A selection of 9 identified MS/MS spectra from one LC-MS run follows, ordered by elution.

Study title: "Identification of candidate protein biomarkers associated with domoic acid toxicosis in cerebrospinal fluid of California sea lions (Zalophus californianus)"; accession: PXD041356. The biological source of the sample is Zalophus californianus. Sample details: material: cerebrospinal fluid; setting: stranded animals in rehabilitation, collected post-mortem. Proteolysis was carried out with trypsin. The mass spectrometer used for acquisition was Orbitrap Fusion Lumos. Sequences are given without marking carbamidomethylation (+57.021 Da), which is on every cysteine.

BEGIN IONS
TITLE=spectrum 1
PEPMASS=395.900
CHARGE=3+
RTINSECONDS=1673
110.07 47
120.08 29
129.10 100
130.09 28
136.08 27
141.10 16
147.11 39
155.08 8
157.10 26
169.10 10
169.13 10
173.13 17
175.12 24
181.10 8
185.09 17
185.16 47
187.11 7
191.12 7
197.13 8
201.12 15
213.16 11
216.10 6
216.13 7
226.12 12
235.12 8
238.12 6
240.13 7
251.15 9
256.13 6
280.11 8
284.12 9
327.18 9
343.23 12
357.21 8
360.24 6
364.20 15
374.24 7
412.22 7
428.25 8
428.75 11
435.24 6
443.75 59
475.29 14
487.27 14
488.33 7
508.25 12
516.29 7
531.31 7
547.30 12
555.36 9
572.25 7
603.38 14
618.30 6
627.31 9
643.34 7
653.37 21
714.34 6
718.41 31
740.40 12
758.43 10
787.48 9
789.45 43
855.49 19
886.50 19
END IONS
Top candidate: VLSPADKTNIK
Chance of being right: 0.99
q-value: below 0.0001 | Protein's organism: Zalophus californianus | Order not fixed by the main ion series: V1-L2, N9-I10
Fragment matches: 147.11 -> y1, 374.24 -> y3, 475.29 -> y4, 603.38 -> y5, 718.41 -> y6, 789.45 -> y7, 886.50 -> y8, 443.75 -> y8^2, 487.27 -> y9^2, 213.16 -> b2, 129.10 -> y1-H2O, 130.09 -> y1-NH3, 357.21 -> y3-NH3, 435.24 -> y8-NH3^2, 185.16 -> a2, 238.12 -> internal SPA-H2O, 256.13 -> internal SPA, 284.12 -> internal PAD, 412.22 -> internal PADK, 627.31 -> internal PADKTN
Probable second peptide in the scan: ISKPGAVSTPVK, charge 3, m/z 395.24; its peaks: 201.12 -> b2, 343.23 -> y3, 531.31 -> y5, 758.43 -> y8, 855.49 -> y9

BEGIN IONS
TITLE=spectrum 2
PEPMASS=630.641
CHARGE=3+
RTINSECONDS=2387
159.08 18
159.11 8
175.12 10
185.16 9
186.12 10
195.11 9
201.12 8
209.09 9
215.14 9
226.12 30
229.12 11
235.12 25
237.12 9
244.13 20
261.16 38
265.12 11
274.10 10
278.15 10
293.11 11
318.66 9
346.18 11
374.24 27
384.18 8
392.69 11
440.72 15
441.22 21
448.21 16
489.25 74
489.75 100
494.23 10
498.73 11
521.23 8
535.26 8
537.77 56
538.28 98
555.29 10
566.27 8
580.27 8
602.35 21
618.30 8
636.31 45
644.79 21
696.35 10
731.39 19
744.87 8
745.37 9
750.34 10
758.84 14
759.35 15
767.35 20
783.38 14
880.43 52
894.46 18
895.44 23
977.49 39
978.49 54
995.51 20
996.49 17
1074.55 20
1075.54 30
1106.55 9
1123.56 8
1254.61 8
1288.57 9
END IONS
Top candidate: TGDKPHMQTYEIDLNK
Chance of being right: 0.99
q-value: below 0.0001 | Protein's organism: Zalophus californianus | Order not fixed by the main ion series: T1-G2, P5-H6, I12-D13, N15-K16
Fragment matches: 261.16 -> y2, 374.24 -> y3, 602.35 -> y5, 731.39 -> y6, 894.46 -> y7, 995.51 -> y8, 1123.56 -> y9, 1254.61 -> y10, 744.87 -> y12^2, 159.08 -> b2, 274.10 -> b3, 636.31 -> b6, 318.66 -> b6^2, 767.35 -> b7, 384.18 -> b7^2, 448.21 -> b8^2, 498.73 -> b9^2, 580.27 -> b10^2, 1288.57 -> b11, 644.79 -> b11^2, 758.84 -> b13^2, 244.13 -> y2-NH3, 978.49 -> y8-NH3, 489.25 -> y8-H2O^2, 489.75 -> y8-NH3^2, 1106.55 -> y9-NH3, 618.30 -> b6-H2O, 201.12 -> internal ID-CO, 229.12 -> internal ID, 235.12 -> internal PH, 237.12 -> internal TY-CO, 265.12 -> internal TY, 293.11 -> internal YE, 745.37 -> y12^2 isotope, 759.35 -> b13^2 isotope
Probable second peptide in the scan: GKPPPSFSWTR, charge 2, m/z 630.33; its peaks: 175.12 -> y1, 186.12 -> b2, 696.35 -> y5, 783.38 -> y6, 880.43 -> y7, 977.49 -> y8, 1074.55 -> y9

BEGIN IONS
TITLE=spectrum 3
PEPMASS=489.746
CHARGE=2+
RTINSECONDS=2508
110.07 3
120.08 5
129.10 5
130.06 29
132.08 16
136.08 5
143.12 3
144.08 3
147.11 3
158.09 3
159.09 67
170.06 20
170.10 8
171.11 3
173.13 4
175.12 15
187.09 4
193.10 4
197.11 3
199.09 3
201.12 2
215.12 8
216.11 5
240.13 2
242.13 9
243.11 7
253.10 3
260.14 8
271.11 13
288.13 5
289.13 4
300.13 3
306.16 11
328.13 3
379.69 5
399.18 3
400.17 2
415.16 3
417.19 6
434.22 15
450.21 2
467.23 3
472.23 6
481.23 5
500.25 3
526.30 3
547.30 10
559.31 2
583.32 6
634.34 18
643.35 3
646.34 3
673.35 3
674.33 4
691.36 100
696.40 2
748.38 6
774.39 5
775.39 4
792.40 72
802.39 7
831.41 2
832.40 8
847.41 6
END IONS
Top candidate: WTGSLQMR
Chance of being right: 0.99
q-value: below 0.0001 | Protein's organism: Zalophus californianus | Order not fixed by the main ion series: none
Fragment matches: 175.12 -> y1, 306.16 -> y2, 434.22 -> y3, 547.30 -> y4, 634.34 -> y5, 691.36 -> y6, 792.40 -> y7, 288.13 -> b2, 158.09 -> y1-NH3, 289.13 -> y2-NH3, 417.19 -> y3-NH3, 673.35 -> y6-H2O, 674.33 -> y6-NH3, 774.39 -> y7-H2O, 260.14 -> a2, 481.23 -> precursor-NH3^2, 173.13 -> internal SL-CO, 201.12 -> internal SL, 159.09 -> imm(W)

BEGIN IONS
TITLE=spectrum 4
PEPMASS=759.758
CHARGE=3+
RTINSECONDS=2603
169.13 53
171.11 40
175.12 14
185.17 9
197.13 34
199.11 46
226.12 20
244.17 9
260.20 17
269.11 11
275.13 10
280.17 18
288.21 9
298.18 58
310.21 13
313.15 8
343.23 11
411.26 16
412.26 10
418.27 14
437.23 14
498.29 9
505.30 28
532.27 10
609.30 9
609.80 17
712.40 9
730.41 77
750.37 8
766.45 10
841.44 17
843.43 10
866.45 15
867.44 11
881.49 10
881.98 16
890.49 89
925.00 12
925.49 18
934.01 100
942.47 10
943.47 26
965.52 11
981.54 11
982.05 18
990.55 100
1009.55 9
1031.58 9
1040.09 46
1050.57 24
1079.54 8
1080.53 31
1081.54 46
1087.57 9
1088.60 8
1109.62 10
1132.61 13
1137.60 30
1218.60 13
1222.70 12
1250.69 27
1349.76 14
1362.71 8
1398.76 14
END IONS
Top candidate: TPVLSPQRPLTTQQPQSGTLK
Chance of being right: 0.99
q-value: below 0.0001 | Protein's organism: Zalophus californianus | Order not fixed by the main ion series: P6-R8, P9-T11, T12-Q14, P15-Q16, G18-T19, L20-K21
Fragment matches: 260.20 -> y2, 418.27 -> y4, 505.30 -> y5, 730.41 -> y7, 1087.57 -> y10, 1398.76 -> y13, 890.49 -> y16^2, 934.01 -> y17^2, 990.55 -> y18^2, 1040.09 -> y19^2, 1088.60 -> y20^2, 199.11 -> b2, 298.18 -> b3, 411.26 -> b4, 498.29 -> b5, 1009.55 -> b19^2, 343.23 -> y3-H2O, 712.40 -> y7-H2O, 841.44 -> y8-NH3, 881.49 -> y16-H2O^2, 881.98 -> y16-NH3^2, 925.00 -> y17-H2O^2, 925.49 -> y17-NH3^2, 981.54 -> y18-H2O^2, 982.05 -> y18-NH3^2, 1031.58 -> y19-NH3^2, 280.17 -> b3-H2O, 171.11 -> a2, 169.13 -> internal PV-CO, 197.13 -> internal PV, 226.12 -> internal PQ, 310.21 -> internal PVL, 313.15 -> internal SPQ

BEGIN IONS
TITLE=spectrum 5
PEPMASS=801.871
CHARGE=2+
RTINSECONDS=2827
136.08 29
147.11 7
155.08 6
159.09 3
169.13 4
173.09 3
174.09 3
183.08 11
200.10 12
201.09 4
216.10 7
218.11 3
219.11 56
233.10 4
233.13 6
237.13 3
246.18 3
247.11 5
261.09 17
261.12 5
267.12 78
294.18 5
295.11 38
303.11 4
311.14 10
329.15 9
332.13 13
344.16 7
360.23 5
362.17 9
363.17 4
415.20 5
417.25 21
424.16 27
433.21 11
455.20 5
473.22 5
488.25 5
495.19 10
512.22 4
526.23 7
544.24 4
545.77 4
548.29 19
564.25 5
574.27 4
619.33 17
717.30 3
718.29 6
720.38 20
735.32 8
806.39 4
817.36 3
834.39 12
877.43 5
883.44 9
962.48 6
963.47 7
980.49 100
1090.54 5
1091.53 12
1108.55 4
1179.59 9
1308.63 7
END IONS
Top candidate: YMEAQPYTAMGNVK
Chance of being right: 0.99
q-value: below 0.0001 | Protein's organism: Zalophus californianus | Order not fixed by the main ion series: Y1-M2
Fragment matches: 147.11 -> y1, 246.18 -> y2, 360.23 -> y3, 417.25 -> y4, 548.29 -> y5, 619.33 -> y6, 720.38 -> y7, 883.44 -> y8, 980.49 -> y9, 1108.55 -> y10, 1179.59 -> y11, 1308.63 -> y12, 295.11 -> b2, 424.16 -> b3, 495.19 -> b4, 962.48 -> y9-H2O, 963.47 -> y9-NH3, 1090.54 -> y10-H2O, 1091.53 -> y10-NH3, 545.77 -> y10-H2O^2, 267.12 -> a2, 155.08 -> internal TA-H2O, 173.09 -> internal TA, 183.08 -> internal EA-H2O, 200.10 -> internal AQ, 201.09 -> internal EA, 233.10 -> internal ME-CO, 233.13 -> internal PY-CO, 261.09 -> internal ME, 261.12 -> internal PY, 303.11 -> internal MGN, 311.14 -> internal EAQ-H2O, 329.15 -> internal EAQ, 332.13 -> internal MEA, 344.16 -> internal PYT-H2O, 362.17 -> internal PYT, 433.21 -> internal PYTA, 564.25 -> internal PYTAM, 136.08 -> imm(Y)

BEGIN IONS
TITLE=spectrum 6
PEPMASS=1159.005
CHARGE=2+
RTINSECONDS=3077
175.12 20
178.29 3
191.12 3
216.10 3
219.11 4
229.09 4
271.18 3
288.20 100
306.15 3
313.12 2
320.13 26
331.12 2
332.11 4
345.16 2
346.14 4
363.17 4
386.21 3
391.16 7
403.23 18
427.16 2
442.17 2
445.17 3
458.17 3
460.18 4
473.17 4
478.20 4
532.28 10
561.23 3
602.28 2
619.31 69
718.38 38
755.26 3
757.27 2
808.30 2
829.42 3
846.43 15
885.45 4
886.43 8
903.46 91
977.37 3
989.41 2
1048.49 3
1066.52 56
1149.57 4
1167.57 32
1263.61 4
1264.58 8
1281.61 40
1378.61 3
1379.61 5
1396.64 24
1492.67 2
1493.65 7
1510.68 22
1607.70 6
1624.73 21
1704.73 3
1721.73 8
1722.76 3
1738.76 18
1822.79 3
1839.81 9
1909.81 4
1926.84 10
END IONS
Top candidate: GDFASTNNNDNTYGQVSEDLR
Chance of being right: 0.99
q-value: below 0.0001 | Protein's organism: Zalophus californianus | Order not fixed by the main ion series: G1-F3
Fragment matches: 175.12 -> y1, 288.20 -> y2, 403.23 -> y3, 532.28 -> y4, 619.31 -> y5, 718.38 -> y6, 846.43 -> y7, 903.46 -> y8, 1066.52 -> y9, 1167.57 -> y10, 1281.61 -> y11, 1396.64 -> y12, 1510.68 -> y13, 1624.73 -> y14, 1738.76 -> y15, 1839.81 -> y16, 1926.84 -> y17, 320.13 -> b3, 391.16 -> b4, 478.20 -> b5, 271.18 -> y2-NH3, 386.21 -> y3-NH3, 602.28 -> y5-NH3, 885.45 -> y8-H2O, 886.43 -> y8-NH3, 1149.57 -> y10-H2O, 1263.61 -> y11-H2O, 1264.58 -> y11-NH3, 1379.61 -> y12-NH3, 1492.67 -> y13-H2O, 1493.65 -> y13-NH3, 1607.70 -> y14-NH3, 1822.79 -> y16-NH3, 1909.81 -> y17-NH3, 460.18 -> b5-H2O, 561.23 -> b6-H2O, 363.17 -> a4, 191.12 -> internal FA-CO, 216.10 -> internal TN, 219.11 -> internal FA, 229.09 -> internal NN, 306.15 -> internal FAS, 313.12 -> internal DNT-H2O, 331.12 -> internal DNT, 332.11 -> internal SED, 445.17 -> internal NDNT, 458.17 -> internal NNND

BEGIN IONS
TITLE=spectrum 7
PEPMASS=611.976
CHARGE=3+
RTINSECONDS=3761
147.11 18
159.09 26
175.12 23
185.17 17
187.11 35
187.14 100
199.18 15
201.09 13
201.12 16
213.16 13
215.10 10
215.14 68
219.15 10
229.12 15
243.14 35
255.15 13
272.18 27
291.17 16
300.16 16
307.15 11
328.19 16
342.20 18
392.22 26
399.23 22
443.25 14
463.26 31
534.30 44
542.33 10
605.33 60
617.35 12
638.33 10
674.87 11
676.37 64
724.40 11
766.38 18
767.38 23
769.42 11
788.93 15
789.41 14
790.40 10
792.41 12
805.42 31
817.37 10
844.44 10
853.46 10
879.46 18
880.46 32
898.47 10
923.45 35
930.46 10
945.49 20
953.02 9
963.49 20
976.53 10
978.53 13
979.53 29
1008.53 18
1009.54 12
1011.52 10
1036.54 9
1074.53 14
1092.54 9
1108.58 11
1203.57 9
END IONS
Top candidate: TLLDVAEEGTEAAAATGSK
Chance of being right: 0.99
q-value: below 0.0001 | Protein's organism: Zalophus californianus | Order not fixed by the main ion series: T1-L2, L3-D4, A6-E7, G9-T10, G17-S18
Fragment matches: 147.11 -> y1, 291.17 -> y3, 392.22 -> y4, 463.26 -> y5, 534.30 -> y6, 605.33 -> y7, 676.37 -> y8, 805.42 -> y9, 963.49 -> y11, 1092.54 -> y12, 215.14 -> b2, 443.25 -> b4, 542.33 -> b5, 945.49 -> y11-H2O, 1074.53 -> y12-H2O, 1203.57 -> y13-H2O, 724.40 -> b7-H2O, 853.46 -> b8-H2O, 1011.52 -> b10-H2O, 187.14 -> a2, 300.16 -> internal VAE, 328.19 -> internal LDV, 342.20 -> internal LLD, 399.23 -> internal LDVA

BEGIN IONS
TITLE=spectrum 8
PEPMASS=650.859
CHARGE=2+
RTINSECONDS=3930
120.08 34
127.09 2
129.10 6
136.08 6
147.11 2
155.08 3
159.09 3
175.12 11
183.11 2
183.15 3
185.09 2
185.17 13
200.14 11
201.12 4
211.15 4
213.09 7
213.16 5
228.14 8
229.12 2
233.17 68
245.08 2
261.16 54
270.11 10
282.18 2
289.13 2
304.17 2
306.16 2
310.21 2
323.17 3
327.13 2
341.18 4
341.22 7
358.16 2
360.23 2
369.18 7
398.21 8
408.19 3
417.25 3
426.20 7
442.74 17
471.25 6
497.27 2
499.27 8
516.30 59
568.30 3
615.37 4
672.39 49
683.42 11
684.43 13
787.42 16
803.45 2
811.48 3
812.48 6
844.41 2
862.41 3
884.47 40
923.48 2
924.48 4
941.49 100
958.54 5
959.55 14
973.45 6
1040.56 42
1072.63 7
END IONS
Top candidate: FLVGPDGVPIMR
Chance of being right: 0.99
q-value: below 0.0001 | Protein's organism: Zalophus californianus | Order not fixed by the main ion series: F1-L2, P9-I10
Fragment matches: 175.12 -> y1, 306.16 -> y2, 516.30 -> y4, 615.37 -> y5, 672.39 -> y6, 787.42 -> y7, 884.47 -> y8, 442.74 -> y8^2, 941.49 -> y9, 471.25 -> y9^2, 1040.56 -> y10, 261.16 -> b2, 360.23 -> b3, 417.25 -> b4, 289.13 -> y2-NH3, 499.27 -> y4-NH3, 923.48 -> y9-H2O, 233.17 -> a2, 127.09 -> internal GP-CO, 155.08 -> internal GP, 183.15 -> internal PI-CO, 185.09 -> internal PD-CO, 185.17 -> internal LV-CO, 211.15 -> internal PI, 213.09 -> internal PD, 213.16 -> internal LV, 270.11 -> internal GPD, 310.21 -> internal VPI, 327.13 -> internal GPDG, 369.18 -> internal VGPD, 120.08 -> imm(F)

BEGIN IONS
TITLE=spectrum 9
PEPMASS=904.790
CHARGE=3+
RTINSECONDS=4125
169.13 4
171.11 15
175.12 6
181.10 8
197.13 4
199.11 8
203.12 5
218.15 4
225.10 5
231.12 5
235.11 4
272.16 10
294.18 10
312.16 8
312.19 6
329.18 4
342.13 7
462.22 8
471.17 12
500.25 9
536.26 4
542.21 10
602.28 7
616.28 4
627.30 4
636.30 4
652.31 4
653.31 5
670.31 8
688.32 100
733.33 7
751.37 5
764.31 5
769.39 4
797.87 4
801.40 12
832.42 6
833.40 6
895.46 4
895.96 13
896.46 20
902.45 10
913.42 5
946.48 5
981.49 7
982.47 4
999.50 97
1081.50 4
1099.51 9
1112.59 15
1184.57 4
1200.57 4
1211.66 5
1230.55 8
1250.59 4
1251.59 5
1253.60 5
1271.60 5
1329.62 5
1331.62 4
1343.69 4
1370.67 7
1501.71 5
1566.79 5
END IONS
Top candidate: VATPVDWKDGDSVMVLPTIPEDEAK
Chance of being right: 0.99
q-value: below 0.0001 | Protein's organism: Zalophus californianus | Order not fixed by the main ion series: V1-A2, P4-W7, K8-D11, P20-E21, D22-E23, A24-K25
Fragment matches: 218.15 -> y2, 462.22 -> y4, 688.32 -> y6, 801.40 -> y7, 902.45 -> y8, 999.50 -> y9, 500.25 -> y9^2, 1112.59 -> y10, 1211.66 -> y11, 171.11 -> b2, 272.16 -> b3, 769.39 -> b7, 1184.57 -> b11, 1271.60 -> b12, 636.30 -> b12^2, 1370.67 -> b13, 1501.71 -> b14, 329.18 -> y3-H2O, 670.31 -> y6-H2O, 981.49 -> y9-H2O, 751.37 -> b7-H2O, 627.30 -> b12-H2O^2, 169.13 -> internal PV-CO, 181.10 -> internal TP-H2O, 197.13 -> internal PV, 199.11 -> internal TP, 203.12 -> internal VM-CO, 231.12 -> internal VM, 294.18 -> internal LPT-H2O, 312.16 -> internal PVD, 312.19 -> internal LPT, 342.13 -> internal PED, 471.17 -> internal PEDE, 542.21 -> internal PEDEA, 653.31 -> internal PTIPED